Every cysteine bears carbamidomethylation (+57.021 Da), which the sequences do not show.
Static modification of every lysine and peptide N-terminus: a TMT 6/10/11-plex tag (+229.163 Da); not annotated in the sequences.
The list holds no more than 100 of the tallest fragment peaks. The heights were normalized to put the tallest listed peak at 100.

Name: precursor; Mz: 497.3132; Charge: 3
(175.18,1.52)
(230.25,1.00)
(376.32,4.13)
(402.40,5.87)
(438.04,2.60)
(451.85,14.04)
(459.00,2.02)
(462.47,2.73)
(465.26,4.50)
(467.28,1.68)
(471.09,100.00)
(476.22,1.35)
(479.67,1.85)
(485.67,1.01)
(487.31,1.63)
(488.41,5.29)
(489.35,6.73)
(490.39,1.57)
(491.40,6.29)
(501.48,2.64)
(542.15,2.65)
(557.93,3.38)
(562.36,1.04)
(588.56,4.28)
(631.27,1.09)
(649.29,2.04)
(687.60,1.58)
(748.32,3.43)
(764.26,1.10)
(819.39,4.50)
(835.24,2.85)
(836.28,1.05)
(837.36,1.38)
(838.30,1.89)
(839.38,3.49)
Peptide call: HHGLEVVIK
Probability correct: 0.99
Mods: only the fixed ones; Precursor error: -0.3 ppm; Explained intensity: 24%; Bond coverage: 5 of 8; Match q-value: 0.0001; Protein match: Upstream stimulatory factor 1 (Usf1, Q61069); Species: Mus musculus; Measured neutral mass: 1488.918 Da; Stretches of unproven order: H1-G3, L4-E5
Explained peaks: 376.32 y1 | 489.35 y2 | 588.56 y3 | 687.60 y4 | 465.26 y6++ | 402.40 b5++ | 451.85 b6++ | 501.48 b7++ | 557.93 b8++ | 490.39 y2 13C

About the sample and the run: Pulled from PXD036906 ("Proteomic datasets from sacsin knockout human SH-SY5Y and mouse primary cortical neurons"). Sample: Mus musculus. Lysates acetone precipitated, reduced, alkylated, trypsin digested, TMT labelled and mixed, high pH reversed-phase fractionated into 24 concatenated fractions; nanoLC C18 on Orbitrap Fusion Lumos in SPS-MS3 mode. Digestion of the proteins employed trypsin. Fragmentation type: CID. Fragment tolerance: 0.5 m/z.